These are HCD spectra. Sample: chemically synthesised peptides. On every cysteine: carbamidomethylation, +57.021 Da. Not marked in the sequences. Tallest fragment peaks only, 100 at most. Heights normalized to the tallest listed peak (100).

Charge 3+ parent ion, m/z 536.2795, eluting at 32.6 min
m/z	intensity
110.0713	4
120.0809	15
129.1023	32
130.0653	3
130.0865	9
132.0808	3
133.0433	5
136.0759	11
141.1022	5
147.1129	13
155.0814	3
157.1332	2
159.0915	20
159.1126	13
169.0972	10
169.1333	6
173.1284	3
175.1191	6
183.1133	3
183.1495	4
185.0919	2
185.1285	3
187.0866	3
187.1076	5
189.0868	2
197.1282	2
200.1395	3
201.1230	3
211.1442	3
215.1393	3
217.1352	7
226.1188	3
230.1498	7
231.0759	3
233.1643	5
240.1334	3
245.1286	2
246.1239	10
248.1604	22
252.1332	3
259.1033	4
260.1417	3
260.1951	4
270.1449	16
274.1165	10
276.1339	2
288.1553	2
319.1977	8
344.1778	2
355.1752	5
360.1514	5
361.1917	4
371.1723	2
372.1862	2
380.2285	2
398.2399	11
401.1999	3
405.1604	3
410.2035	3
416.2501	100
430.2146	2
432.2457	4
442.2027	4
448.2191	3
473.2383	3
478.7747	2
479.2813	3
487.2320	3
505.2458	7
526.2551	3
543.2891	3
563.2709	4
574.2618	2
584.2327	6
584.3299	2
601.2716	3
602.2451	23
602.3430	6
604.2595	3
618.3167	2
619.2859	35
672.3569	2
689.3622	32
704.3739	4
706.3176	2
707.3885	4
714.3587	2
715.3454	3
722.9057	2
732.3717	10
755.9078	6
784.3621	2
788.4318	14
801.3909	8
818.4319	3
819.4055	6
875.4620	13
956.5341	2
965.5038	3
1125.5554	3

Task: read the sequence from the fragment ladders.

The precursor ion (m/z 536.2795, charge 3+) has a neutral mass of 1605.817 Da.

y series read C-terminus first; origin at water plus a proton (19.018):
y1 147.1129: +128.0951 = K
y2 248.1604: +101.0475 = T
y3 319.1977: +71.0373 = A
y4 416.2501: +97.0524 = P
y6 689.3622: +273.1121 = possibly C(+57.02) + L/I, or S + W
y7 788.4318: +99.0696 = V
y8 875.4620: +87.0302 = S
Whole peptide (MH+) minus the last y ion: 731.36 = residues not identified by this step

Reading the b ions from the N-terminus, with a proton (1.007) as the start:
b2 260.1417: +259.1344 = possibly K + M
b3 361.1917: +101.0500 = T
b4 448.2191: +87.0274 = S
b5 505.2458: +57.0267 = G
b6 619.2859: +114.0401 = N
b7 732.3717: +113.0858 = L/I
b8 819.4055: +87.0338 = S

These steps get as far as [gap 259.1344]TSGNLSV[gap 273.1121]PATK, leaving the gaps open. Leu and Ile weigh the same, so both are written L.

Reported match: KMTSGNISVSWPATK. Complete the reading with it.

Gap 259.1344 -> KM (259.135)
Gap 273.1121 -> SW (273.111)
Whole peptide: calculated 1605.818 Da, measured 1605.817.

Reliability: almost certain
Peak identities:
- 416.2501: y4
- 619.2859: b6
- 689.3622: y6
- 129.1023: y1-H2O
- 248.1604: y2
- 159.0915: immonium W
- 270.1449: internal PAT
- 788.4318: y7
- 875.4620: y8
- 159.1126: internal SV-CO
- 147.1129: y1
- 398.2399: y4-H2O
- 274.1165: internal SW
- 732.3717: b7
- 169.0972: internal PA
- 246.1239: internal SW-CO
- 130.0865: y1-NH3
- 801.3909: b8-H2O
- 319.1977: y3
- 230.1498: y2-H2O
- 505.2458: b5
- 819.4055: b8
- 360.1514: internal TSGN
- 187.1076: internal SV
- 141.1022: internal PA-CO
- 355.1752: internal WPA
- 704.3739: a7
- 259.1033: internal SGN
- 361.1917: b3
- 260.1417: b2
- 252.1332: internal PAT-H2O
- 487.2320: b5-H2O
- 183.1133: internal IS-H2O
- 601.2716: b6-H2O
- 201.1230: internal IS
- 448.2191: b4
- 543.2891: y10-NH3 2+
- 715.3454: b7-NH3
- 410.2035: b8 2+
- 173.1284: internal IS-CO
- 401.1999: b8-H2O 2+
- 430.2146: b4-H2O
- 714.3587: b7-H2O
- 372.1862: internal SGNI
- 371.1723: internal SWP
- 189.0868: internal TS